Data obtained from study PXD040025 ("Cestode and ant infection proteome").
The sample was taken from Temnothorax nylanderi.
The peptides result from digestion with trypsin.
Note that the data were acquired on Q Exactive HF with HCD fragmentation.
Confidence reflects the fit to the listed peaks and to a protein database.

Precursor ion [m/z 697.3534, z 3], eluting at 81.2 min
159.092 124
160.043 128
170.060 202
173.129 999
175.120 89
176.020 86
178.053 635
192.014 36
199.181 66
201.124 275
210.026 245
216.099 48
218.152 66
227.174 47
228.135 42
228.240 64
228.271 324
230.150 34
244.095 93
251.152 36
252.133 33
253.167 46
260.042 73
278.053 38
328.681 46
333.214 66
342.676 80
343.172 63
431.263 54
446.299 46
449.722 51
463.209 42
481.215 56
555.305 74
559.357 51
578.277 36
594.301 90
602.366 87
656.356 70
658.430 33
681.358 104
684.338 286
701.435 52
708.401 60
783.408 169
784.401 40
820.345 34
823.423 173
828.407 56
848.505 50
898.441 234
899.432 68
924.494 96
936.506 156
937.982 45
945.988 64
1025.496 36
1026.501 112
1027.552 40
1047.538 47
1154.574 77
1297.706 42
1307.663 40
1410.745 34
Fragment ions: y3 at 333.214 | y4 at 446.299 | y6 at 708.401 | y7 at 823.423 | y8 at 936.506 | y11 at 1307.663 | b4 at 555.305 | b5 at 684.338 | b5(2+) at 342.676 | b6 at 783.408 | b7 at 898.441 | b7(2+) at 449.722 | b8 at 1026.501 | b9 at 1154.574 | y9-NH3 at 1047.538
Assignment: [+57.0215]-LRNNEVDQQLDFDLSVK (speculative, 30%); alternatively LRNNE[+57.0215]VDQQLDFDLSVK (speculative, 10%)
The site of the modification is ambiguous.